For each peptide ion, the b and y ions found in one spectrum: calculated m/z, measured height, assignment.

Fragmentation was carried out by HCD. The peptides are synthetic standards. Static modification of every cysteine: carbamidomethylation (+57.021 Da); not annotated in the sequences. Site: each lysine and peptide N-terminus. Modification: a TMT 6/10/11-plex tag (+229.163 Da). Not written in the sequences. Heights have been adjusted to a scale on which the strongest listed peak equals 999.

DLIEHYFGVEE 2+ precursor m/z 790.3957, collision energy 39
<pre>
148.060	10 y1
277.103	20 y2
345.197	130 b1
419.237	999 b5^2
458.281	220 b2
500.769	140 b6^2
571.365	240 b3
574.303	30 b7^2
602.814	80 b8^2
700.408	879 b4
837.467	140 b5
1000.530	10 b6
</pre>

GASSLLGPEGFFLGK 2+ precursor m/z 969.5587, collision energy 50
<pre>
287.192	430 b1
358.229	420 b2
376.276	120 y1
433.297	210 y2
445.261	669 b3
532.293	999 b4
546.381	80 y3
645.377	350 b5
693.450	30 y4
758.461	110 b6
815.482	80 b7
</pre>

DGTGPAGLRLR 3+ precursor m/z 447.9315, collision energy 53
<pre>
175.119	999 y1
288.203	300 y2
307.708	20 y5^2
343.227	20 y6^2
345.197	729 b1
391.753	60 y7^2
402.219	679 b2
420.264	60 y8^2
444.304	20 y3
499.299	30 y10^2
503.266	599 b3
560.288	789 b4
614.410	30 y5
657.341	20 b5
685.447	30 y6
728.378	30 b6
785.399	20 b7
839.521	20 y8
</pre>

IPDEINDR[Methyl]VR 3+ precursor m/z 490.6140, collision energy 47
<pre>
175.119	549 y1
222.656	280 y3^2
274.187	190 y2
280.169	20 y4^2
337.191	20 y5^2
343.254	999 b1
393.733	90 y6^2
440.307	20 b2
444.304	40 y3
458.254	110 y7^2
555.334	539 b3
564.294	70 y9^2
684.377	130 b4
</pre>

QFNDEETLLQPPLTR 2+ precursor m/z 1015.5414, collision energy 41
<pre>
175.119	410 y1
276.167	100 y2
358.229	909 b1
486.303	150 y4
505.297	250 b2
583.356	999 y5
619.340	180 b3
711.415	140 y6
734.367	619 b4
824.499	130 y7
863.410	270 b5
937.583	130 y8
992.452	340 b6
1038.631	200 y9
1093.500	370 b7
1167.673	140 y10
1206.584	280 b8
1296.716	280 y11
1319.668	170 b9
1411.743	30 y12
1447.727	90 b10
1525.786	40 y13
1672.854	150 y14
</pre>

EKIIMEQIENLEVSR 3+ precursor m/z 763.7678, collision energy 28
<pre>
415.281	333 b3^2
471.823	999 b4^2
537.343	333 b5^2
601.865	666 b6^2
665.894	999 b7^2
722.436	333 b8^2
786.957	333 b9^2
846.432	333 y7
</pre>

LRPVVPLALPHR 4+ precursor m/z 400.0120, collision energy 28
<pre>
156.593	20 y2^2
175.119	220 y1
205.119	420 y3^2
261.661	30 y4^2
312.178	150 y2
348.242	40 b4^2
397.776	559 b5^2
409.231	999 y3
446.303	150 b6^2
502.845	609 b7^2
522.315	50 y4
538.363	879 b8^2
593.352	40 y5
594.905	40 b9^2
794.545	20 b5
1004.682	10 b7
1075.719	20 b8
</pre>